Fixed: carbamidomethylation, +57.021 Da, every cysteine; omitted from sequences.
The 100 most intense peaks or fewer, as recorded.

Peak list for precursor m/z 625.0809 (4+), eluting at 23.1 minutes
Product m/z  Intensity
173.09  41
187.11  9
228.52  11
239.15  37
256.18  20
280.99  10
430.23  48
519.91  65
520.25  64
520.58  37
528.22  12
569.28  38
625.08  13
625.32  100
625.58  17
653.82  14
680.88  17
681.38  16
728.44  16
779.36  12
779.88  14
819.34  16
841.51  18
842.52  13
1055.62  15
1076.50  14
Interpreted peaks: 239.15 = b2-NH3 | 256.18 = b2 | 430.23 = y4 | 519.91 = b14³⁺ | 520.25 = int PAHDV | 569.28 = b10²⁺ | 625.08 = p⁴⁺ | 680.88 = y13²⁺ | 681.38 = y13²⁺ iso1 | 728.44 = y7 | 779.36 = b14²⁺ | 841.51 = y8 | 842.52 = y8 iso1 | 1055.62 = y10
Candidates:
  VRPPKEGEEDPAHDVLGLKPGEK: good
Modified residues: none
Theoretical neutral mass: 2496.2973 Da
Precursor mass error: -1.1 ppm
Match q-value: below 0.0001
Protein: DnaJ domain protein (CCNA_03105, A0A0H3CDY5)
Precursor neutral mass: 2496.294 Da
Order not fixed by the main ion series: V1-R2, P3-D10, P11-H13, G17-K19, P20-K23

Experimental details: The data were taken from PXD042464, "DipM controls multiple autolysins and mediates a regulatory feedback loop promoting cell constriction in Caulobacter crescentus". The sample originates from Caulobacter vibrioides. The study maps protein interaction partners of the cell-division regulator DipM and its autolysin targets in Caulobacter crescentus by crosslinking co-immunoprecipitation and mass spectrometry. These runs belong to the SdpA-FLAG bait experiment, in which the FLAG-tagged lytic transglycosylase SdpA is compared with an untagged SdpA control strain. Experimental condition: strain: NA1000 derivative; material: cells; extract: anti-FLAG co-immunoprecipitation after formaldehyde crosslinking. Proteins were subjected to digestion with trypsin. Spectra were acquired by HCD fragmentation; the instrument was Q Exactive Plus.